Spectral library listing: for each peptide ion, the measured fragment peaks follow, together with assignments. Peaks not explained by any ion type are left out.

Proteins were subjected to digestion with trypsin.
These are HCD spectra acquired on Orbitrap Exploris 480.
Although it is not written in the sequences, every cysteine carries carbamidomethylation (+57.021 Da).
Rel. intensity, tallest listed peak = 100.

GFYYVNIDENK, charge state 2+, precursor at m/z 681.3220
120.081 19 imm F
129.102 13 y1-H2O
136.075 100 imm Y
147.113 5 y1
177.102 30 a2
200.139 4 internal NI-CO
205.097 12 b2
214.119 3 internal VN
228.134 4 internal NI
261.156 11 y2
299.139 18 internal YY-CO
327.134 7 internal YY
343.161 4 internal NID
368.161 16 b3
372.187 5 y3-H2O
377.182 5 internal YVN
390.198 6 y3
472.202 3 internal NIDE
505.225 17 y4
618.309 7 y5
715.326 4 y6-NH3
732.352 23 y6
831.420 25 y7
994.483 18 y8
1157.545 6 y9
Match confidence: 99%

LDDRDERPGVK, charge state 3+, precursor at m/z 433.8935
129.102 81 y1-H2O
130.086 87 y1-NH3
147.113 50 y1
229.119 10 b2
286.151 8 internal ER
334.198 20 y6-H2O^2
343.203 82 y6^2
357.856 24 y9^3
387.162 34 internal DDR
400.255 15 y4
440.225 15 internal ERPG
450.711 16 b7^2
478.767 17 y8^2
502.190 8 internal DDRD
527.277 8 y9-H2O^2
527.748 53 b9^2
536.281 42 y9^2
577.283 20 b10^2
584.789 24 y10-H2O^2
585.282 52 y10-NH3^2
593.794 100 y10^2
615.273 86 b5
685.400 8 y6
Match confidence: 99%